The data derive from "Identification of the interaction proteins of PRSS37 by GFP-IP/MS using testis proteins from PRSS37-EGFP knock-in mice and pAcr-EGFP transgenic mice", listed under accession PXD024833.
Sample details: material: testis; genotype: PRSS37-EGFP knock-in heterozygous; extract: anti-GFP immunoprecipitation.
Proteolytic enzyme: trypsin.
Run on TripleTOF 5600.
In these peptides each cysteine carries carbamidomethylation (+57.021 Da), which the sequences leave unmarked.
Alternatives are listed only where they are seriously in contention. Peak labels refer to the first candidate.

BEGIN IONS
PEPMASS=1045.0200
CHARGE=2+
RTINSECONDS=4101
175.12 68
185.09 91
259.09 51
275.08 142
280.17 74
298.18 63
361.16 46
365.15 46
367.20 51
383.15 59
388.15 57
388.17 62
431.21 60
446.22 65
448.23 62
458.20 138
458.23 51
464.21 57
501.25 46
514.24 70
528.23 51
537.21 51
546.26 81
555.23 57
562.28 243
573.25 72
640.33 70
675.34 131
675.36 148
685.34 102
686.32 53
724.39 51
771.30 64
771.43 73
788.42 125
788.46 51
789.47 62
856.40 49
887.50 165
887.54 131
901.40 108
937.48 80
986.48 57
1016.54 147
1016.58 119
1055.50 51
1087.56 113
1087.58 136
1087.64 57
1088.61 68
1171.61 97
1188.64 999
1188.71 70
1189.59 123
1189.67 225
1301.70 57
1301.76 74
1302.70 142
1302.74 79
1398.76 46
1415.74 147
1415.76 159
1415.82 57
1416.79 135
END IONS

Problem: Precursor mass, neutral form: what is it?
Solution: 2088.025 Da, obtained as 2 × (m/z − 1.00728).

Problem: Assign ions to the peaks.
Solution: 1188.64: y10+, 562.28: y4+, 887.50: y7+, 1415.76: y12+, 675.36: y5+, 1016.54: y8+, 1087.58: y9+, 901.40: b8+, 1171.61: y10-NH3+, 771.43: y6-NH3+, 514.24: b5+, 175.12: y1+, 771.30: b7-NH3+, 448.23: y3+, 431.21: y3-NH3+, 383.15: b4-H2O+, 1301.70: y11+, 1055.50: b10-H2O+, 788.46: y6+, 1398.76: y12-NH3+, 501.25: internal LCNI

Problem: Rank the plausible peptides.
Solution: TDPSLCNITAEVLLNCLR
How sure: firm